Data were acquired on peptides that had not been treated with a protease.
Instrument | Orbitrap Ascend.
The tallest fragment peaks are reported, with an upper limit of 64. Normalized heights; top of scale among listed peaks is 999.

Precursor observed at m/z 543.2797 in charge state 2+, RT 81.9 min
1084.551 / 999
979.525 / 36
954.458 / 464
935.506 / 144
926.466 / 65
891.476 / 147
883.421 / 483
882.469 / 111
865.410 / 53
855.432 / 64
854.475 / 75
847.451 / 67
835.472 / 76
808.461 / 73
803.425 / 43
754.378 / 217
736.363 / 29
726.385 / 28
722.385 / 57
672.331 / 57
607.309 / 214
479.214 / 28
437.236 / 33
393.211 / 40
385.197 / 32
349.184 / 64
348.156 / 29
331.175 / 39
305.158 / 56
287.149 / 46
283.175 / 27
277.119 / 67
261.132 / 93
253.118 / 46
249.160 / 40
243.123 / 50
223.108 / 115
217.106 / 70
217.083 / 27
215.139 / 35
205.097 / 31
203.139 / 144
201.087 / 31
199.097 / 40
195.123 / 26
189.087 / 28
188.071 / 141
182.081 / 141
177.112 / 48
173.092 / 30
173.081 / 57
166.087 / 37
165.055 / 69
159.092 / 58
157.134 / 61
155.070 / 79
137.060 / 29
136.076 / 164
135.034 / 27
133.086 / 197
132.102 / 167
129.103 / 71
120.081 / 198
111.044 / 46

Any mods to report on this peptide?
None.

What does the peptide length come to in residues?
Length: 9 residues.

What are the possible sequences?
KYSEVFEAI
P(correct): 0.99

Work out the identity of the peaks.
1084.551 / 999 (none)
979.525 / 36 (none)
954.458 / 464 (b8)
935.506 / 144 (none)
926.466 / 65 (a8)
891.476 / 147 (none)
883.421 / 483 (b7)
882.469 / 111 (none)
865.410 / 53 (b7-H2O)
855.432 / 64 (a7)
854.475 / 75 (none)
847.451 / 67 (none)
835.472 / 76 (none)
808.461 / 73 (none)
803.425 / 43 (none)
754.378 / 217 (b6)
736.363 / 29 (b6-H2O)
726.385 / 28 (a6)
722.385 / 57 (none)
672.331 / 57 (none)
607.309 / 214 (b5)
479.214 / 28 (int(YSEV))
437.236 / 33 (none)
393.211 / 40 (none)
385.197 / 32 (none)
349.184 / 64 (none)
348.156 / 29 (int(FEA))
331.175 / 39 (none)
305.158 / 56 (none)
287.149 / 46 (none)
283.175 / 27 (none)
277.119 / 67 (none)
261.132 / 93 (none)
253.118 / 46 (none)
249.160 / 40 (none)
243.123 / 50 (none)
223.108 / 115 (none)
217.106 / 70 (none)
217.083 / 27 (none)
215.139 / 35 (none)
205.097 / 31 (none)
203.139 / 144 (y2)
201.087 / 31 (none)
199.097 / 40 (none)
195.123 / 26 (none)
189.087 / 28 (none)
188.071 / 141 (none)
182.081 / 141 (none)
177.112 / 48 (none)
173.092 / 30 (none)
173.081 / 57 (none)
166.087 / 37 (none)
165.055 / 69 (none)
159.092 / 58 (none)
157.134 / 61 (none)
155.070 / 79 (none)
137.060 / 29 (none)
136.076 / 164 (Imm-Y)
135.034 / 27 (none)
133.086 / 197 (none)
132.102 / 167 (y1)
129.103 / 71 (none)
120.081 / 198 (Imm-F)
111.044 / 46 (none)

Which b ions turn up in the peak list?
b5, b6, b7 and b8.